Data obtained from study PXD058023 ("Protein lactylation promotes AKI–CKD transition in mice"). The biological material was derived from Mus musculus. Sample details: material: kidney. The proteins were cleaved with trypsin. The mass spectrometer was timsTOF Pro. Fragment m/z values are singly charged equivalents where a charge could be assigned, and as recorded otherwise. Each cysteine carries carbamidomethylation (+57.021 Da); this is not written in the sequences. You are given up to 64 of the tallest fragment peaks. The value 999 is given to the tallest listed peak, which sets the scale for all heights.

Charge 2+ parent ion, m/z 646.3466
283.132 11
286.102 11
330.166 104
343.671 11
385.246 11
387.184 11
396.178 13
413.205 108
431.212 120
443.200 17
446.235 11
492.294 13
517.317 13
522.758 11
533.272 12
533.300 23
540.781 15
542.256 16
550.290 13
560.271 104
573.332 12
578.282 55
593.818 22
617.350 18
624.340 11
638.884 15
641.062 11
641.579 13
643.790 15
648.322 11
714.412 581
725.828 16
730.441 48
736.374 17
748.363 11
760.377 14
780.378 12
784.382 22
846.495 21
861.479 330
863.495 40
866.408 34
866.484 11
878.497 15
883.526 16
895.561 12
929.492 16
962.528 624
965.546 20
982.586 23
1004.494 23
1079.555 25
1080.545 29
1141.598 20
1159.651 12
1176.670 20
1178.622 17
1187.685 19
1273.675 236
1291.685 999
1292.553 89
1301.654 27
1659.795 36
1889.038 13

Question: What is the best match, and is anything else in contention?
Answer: DK[+86.0368]TFPSEILR
Reliability: probable, 90%

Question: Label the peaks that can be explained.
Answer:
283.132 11 ?
286.102 11 ?
330.166 104 b2
343.671 11 ?
385.246 11 ?
387.184 11 ?
396.178 13 ?
413.205 108 b3-H2O
431.212 120 b3
443.200 17 ?
446.235 11 ?
492.294 13 ?
517.317 13 ?
522.758 11 ?
533.272 12 ?
533.300 23 ?
540.781 15 ?
542.256 16 ?
550.290 13 b9-H2O 2+
560.271 104 b4-H2O
573.332 12 ?
578.282 55 b4
593.818 22 ?
617.350 18 y5
624.340 11 ?
638.884 15 ?
641.062 11 ?
641.579 13 ?
643.790 15 ?
648.322 11 ?
714.412 581 y6
725.828 16 ?
730.441 48 ?
736.374 17 ?
748.363 11 ?
760.377 14 ?
780.378 12 ?
784.382 22 ?
846.495 21 ?
861.479 330 y7
863.495 40 ?
866.408 34 ?
866.484 11 ?
878.497 15 ?
883.526 16 ?
895.561 12 ?
929.492 16 ?
962.528 624 y8
965.546 20 ?
982.586 23 ?
1004.494 23 b8
1079.555 25 ?
1080.545 29 ?
1141.598 20 ?
1159.651 12 y9-NH3
1176.670 20 y9
1178.622 17 ?
1187.685 19 ?
1273.675 236 ?
1291.685 999 precursor
1292.553 89 ?
1301.654 27 ?
1659.795 36 ?
1889.038 13 ?

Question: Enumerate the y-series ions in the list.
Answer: y5, y6, y7, y8 and y9.